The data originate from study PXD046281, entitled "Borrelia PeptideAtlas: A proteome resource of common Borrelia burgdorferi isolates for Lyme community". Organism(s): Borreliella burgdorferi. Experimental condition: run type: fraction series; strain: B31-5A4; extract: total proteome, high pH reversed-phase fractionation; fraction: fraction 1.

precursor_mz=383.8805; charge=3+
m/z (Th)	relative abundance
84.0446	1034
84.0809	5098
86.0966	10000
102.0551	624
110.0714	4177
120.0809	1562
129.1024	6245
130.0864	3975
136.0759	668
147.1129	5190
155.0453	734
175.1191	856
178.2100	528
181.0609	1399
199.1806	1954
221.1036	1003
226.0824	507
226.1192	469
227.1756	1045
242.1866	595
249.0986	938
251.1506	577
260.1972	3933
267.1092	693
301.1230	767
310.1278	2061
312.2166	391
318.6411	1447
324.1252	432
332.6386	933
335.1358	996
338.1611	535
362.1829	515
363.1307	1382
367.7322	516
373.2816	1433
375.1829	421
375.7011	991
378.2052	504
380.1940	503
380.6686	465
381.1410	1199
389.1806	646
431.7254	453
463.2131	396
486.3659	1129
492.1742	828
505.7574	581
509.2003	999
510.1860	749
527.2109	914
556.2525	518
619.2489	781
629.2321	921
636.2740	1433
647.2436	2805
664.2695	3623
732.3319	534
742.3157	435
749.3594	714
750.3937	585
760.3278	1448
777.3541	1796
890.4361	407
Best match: no confident match
Neutral mass: 1148.620 Da